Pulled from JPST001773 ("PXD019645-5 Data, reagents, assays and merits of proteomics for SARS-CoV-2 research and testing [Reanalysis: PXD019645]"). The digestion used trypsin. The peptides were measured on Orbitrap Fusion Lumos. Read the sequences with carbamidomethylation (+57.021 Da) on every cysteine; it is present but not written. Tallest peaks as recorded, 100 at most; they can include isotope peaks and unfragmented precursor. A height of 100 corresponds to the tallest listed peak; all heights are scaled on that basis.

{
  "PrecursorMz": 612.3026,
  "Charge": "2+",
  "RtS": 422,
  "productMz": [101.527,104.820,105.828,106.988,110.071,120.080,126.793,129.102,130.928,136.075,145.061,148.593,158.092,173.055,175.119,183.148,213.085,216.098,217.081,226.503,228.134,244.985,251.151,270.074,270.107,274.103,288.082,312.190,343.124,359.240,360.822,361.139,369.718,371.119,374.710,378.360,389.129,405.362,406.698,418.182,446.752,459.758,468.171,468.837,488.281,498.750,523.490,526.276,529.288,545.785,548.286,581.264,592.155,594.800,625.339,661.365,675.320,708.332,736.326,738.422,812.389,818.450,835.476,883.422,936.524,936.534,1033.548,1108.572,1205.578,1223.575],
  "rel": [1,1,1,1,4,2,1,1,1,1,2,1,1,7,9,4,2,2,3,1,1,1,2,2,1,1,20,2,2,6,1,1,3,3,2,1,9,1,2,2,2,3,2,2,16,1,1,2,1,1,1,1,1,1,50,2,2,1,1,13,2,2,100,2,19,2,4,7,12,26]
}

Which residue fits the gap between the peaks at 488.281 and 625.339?
Observed 137.058, residue mass 137.059, matched to histidine (H).

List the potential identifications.
- DGDTPLHEALR, probability 0.99

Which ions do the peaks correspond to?
175.12 = y1, 359.24 = y3, 488.28 = y4, 625.34 = y5, 738.42 = y6, 369.72 = y6(2+), 835.48 = y7, 936.52 = y8, 526.28 = y9(2+), 1108.57 = y10, 173.06 = b2, 288.08 = b3, 389.13 = b4, 736.33 = b7, 158.09 = y1-NH3, 818.45 = y7-NH3, 459.76 = y8-H2O(2+), 1033.55 = y9-H2O, 545.79 = y10-H2O(2+), 270.07 = b3-H2O, 371.12 = b4-H2O, 468.17 = b5-H2O, 145.06 = a2, 708.33 = a7, 217.08 = internal-DT, 251.15 = internal-LH, 274.10 = internal-GDT, 312.19 = internal-TPL, 548.29 = internal-PLHEA, 661.37 = internal-PLHEAL, 110.07 = H immonium

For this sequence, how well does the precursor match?
The calculated m/z comes out at 612.3044, for an error of -2.9 ppm.

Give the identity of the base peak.
m/z 835.476 is identified as y7, representing the last 7 residues (PLHEALR), charge 1+.

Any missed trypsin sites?
No missed cleavages.

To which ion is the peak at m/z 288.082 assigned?
m/z 288.082 is identified as b3, representing the first 3 residues (DGD), charge 1+.